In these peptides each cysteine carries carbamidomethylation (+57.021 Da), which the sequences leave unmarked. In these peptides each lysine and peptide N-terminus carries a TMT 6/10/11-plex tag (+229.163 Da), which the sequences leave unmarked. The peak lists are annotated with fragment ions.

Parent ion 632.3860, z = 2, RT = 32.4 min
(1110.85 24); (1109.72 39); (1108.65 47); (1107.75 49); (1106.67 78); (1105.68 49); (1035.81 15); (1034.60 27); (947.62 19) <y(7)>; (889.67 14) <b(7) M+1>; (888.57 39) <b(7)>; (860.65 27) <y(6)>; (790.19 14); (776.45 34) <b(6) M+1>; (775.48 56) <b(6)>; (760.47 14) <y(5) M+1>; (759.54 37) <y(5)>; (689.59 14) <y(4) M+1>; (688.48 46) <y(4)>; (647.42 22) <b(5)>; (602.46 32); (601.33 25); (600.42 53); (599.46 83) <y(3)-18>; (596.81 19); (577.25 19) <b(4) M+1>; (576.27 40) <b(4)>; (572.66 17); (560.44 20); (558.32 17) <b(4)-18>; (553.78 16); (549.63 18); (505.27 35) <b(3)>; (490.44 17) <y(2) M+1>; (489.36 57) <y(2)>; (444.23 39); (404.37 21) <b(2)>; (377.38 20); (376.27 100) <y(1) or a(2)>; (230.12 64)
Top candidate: SSTAAQIK
Confidence: secure, 99%
Chemical formula: C49[13C]8H100N12[15N]2O17; Error: -2.0 ppm; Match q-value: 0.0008; Protein match: J domain-containing protein (PECAL_4P12350, A0A8J2WN88); Position in protein: 35-42; Precursor neutral mass: 1262.757 Da; Order not shown by the fragments: none

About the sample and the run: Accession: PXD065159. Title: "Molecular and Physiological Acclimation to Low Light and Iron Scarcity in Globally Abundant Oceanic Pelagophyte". In terms of species, the sample is from Pelagomonas calceolata. Sample details: strain: CCMP1756; material: cells; medium: Aquil synthetic seawater; mixed conditions: iron replete, deplete and resupply at high and low light, day and night, plus pooled reference; fraction: 9. The protease used was trypsin. Mass spectrometer LTQ Orbitrap Velos, fragmentation CID. Expect fragment mass errors of up to 0.5 m/z.